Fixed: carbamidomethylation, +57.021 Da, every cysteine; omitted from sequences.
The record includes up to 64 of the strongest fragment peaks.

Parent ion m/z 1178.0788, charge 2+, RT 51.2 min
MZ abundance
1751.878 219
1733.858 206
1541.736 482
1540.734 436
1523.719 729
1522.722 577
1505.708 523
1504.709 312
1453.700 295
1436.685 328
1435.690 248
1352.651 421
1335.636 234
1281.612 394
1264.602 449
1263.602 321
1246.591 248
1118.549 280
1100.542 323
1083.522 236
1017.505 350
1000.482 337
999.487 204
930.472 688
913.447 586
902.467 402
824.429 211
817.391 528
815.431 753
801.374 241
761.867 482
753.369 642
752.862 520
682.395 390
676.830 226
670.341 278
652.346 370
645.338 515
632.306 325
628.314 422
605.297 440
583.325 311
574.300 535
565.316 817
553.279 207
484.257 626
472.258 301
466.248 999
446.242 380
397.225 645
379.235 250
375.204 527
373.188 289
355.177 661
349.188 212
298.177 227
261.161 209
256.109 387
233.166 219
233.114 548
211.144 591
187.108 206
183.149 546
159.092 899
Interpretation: FLNAQAGDLSTYATSPIWSVVD
Chance of being right: 0.99
PTMs: none
Elemental formula: C107H159N25O35
Precursor mass error: +0.0 ppm
Backbone bonds with an ion: 15 of 21
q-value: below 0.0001
Taxon: Ferrimicrobium acidiphilum
Specificity: one end was not made by the enzyme
Order taken from the database: F1-L2, G7-D8, P16-I17, W18-V20, V21-D22
Peaks accounted for: y2 at 233.114 | y5 at 605.297 | y7 at 815.431 | y8 at 902.467 | b2 at 261.161 | b3 at 375.204 | b4 at 446.242 | b5 at 574.300 | b6 at 645.338 | b8 at 817.391 | b9 at 930.472 | b10 at 1017.505 | b11 at 1118.549 | b12 at 1281.612 | b13 at 1352.651 | b14 at 1453.700 | b15 at 1540.734 | b6-NH3 at 628.314 | b9-NH3 at 913.447 | b10-H2O at 999.487 | b10-NH3 at 1000.482 | b11-H2O at 1100.542 | b12-H2O at 1263.602 | b13-NH3 at 1335.636 | b14-H2O at 1435.690 | b14-NH3 at 1436.685 | b15-H2O at 1522.722 | b15-NH3 at 1523.719 | b17-NH3 at 1733.858 | a2 at 233.166 | PI-CO internal at 183.149 | SV internal at 187.108 | PI internal at 211.144 | SPI internal at 298.177 | WSV-H2O internal at 355.177 | WSV internal at 373.188 | PIW internal at 397.225 | WSVV internal at 472.258 | SPIW internal at 484.257 | PIWSV internal at 583.325 | PIWSVV internal at 682.395 | Imm-W at 159.092 | b12-H2O M+1 at 1264.602 | b15 M+1 at 1541.736

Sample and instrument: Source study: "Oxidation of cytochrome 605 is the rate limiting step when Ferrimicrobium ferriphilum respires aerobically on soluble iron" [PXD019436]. Biological source: Ferrimicrobium acidiphilum DSM 19497. Experimental condition: strain: DSM 19497; material: cells. The digestion used trypsin. Mass spectrometer: Orbitrap Fusion. Fragmentation method: HCD.